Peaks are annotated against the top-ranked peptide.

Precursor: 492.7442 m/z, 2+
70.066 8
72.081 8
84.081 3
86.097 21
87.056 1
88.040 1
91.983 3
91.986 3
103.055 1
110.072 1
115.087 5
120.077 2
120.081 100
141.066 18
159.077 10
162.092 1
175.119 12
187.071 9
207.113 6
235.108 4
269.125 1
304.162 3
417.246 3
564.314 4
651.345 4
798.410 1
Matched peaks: y1 +R at 175.119, y2 +E at 304.162, y3 +I at 417.246, y4 +F at 564.314, y5 +S at 651.345, y6 +F at 798.410, b2 +AD at 187.071, a2 at 159.077, int. FS-CO at 207.113, int. FS at 235.108, immonium L/I at 86.097, immonium D at 88.040, immonium F at 120.081
Leading candidate: ADFSFIER (confidence 0.99)
Molecular formula: C45H65N11O14
Intensity explained: 76%
Bond coverage: 6 of 7
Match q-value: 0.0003
Neutral mass: 983.474 Da
Stretches of unproven order: A1-D2

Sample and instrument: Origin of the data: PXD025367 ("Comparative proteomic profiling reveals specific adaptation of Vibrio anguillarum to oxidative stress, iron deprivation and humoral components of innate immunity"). Sample origin: Vibrio anguillarum. Cleaved with trypsin. The spectra come from Q Exactive, and fragmentation was by HCD.